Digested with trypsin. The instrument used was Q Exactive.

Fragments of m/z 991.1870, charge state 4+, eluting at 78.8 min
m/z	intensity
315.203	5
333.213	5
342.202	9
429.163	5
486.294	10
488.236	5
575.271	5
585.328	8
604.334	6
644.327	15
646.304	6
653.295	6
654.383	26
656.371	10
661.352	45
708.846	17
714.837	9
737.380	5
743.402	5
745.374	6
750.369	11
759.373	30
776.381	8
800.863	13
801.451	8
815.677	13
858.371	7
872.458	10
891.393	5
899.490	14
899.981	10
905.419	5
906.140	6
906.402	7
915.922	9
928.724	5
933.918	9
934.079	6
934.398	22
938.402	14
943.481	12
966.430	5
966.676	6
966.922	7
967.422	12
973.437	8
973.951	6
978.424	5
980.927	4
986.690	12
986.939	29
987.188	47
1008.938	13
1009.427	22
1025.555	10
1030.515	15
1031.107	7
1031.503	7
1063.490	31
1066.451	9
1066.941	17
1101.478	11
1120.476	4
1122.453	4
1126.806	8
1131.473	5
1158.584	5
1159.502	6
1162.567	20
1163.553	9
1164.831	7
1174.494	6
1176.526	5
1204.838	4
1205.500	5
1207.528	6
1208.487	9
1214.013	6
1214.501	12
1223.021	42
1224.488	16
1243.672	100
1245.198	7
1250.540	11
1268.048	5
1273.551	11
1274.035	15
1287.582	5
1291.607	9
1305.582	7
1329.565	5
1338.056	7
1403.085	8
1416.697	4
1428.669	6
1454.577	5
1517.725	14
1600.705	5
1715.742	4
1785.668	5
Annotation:
* 333.213 = y3 +VSK
* 604.334 = y6 +PSS
* 661.352 = y7 +G
* 776.381 = y8 +D
* 905.419 = y9 +E
* 1063.490 = y11 +AS
* 1162.567 = y12 +V
* 1291.607 = y13 +E
* 646.304 = y13(2+)
* 1428.669 = y14 +H
* 714.837 = y14(2+)
* 1600.705 = y16 +GD
* 800.863 = y16(2+)
* 1715.742 = y17 +N[+0.9840]
* 858.371 = y17(2+)
* 980.927 = y19(2+) +MN
* 1009.427 = y20(2+) +G
* 1066.451 = y21(2+) +N
* 1174.494 = y23(2+) +SE
* 1223.021 = y24(2+) +P
* 815.677 = y24(3+)
* 1273.551 = y25(2+) +T
* 1338.056 = y26(2+) +E
* 1164.831 = y34(3+)
* 1207.528 = y35(3+) +K
* 1250.540 = y36(3+) +E
* 966.430 = y37(4+) +I
* 342.202 = b3 +VIE
* 585.328 = b5 +KD
* 656.371 = b6 +A
* 743.402 = b7 +S
* 943.481 = b9 +EA
* 1030.515 = b10 +S
* 1158.584 = b11 +K
* 644.327 = b12(2+) +E
* 1416.697 = b13 +E
* 708.846 = b13(2+)
* 1517.725 = b14 +T
* 759.373 = b14(2+)
* 915.922 = b17(2+) +PSE
* 934.079 = b26(3+)
* 315.203 = y3-H2O
* 906.402 = y18-H2O(2+)
* 1122.453 = y22-NH3(2+)
* 1214.013 = y24-H2O(2+)
* 1214.501 = y24-NH3(2+)
* 1329.565 = y26-NH3(2+)
* 750.369 = b14-H2O(2+)
* 986.690 = parent-H2O(4+)
* 986.939 = parent-NH3(4+)
* 488.236 = internal KEET
* 966.676 = y37(4+) M+1
* 966.922 = y37(4+) M+2
* 987.188 = parent-NH3(4+) M+1
Possible sequences:
1. VIEKDASEASKEETPSENGMNN[+0.9840]GDHEVASEDGPSSVSK (confidence 0.90)
2. VIEKDASEASKEETPSEN[+0.9840]GMNNGDHEVASEDGPSSVSK (confidence 0.10)
Same sequence; the site is what is uncertain.
Molecular formula: C159H253N45O71S
Monoisotopic mass: 3960.7291 Da
Intensity explained: 57%
Bonds covered: 28 of 37
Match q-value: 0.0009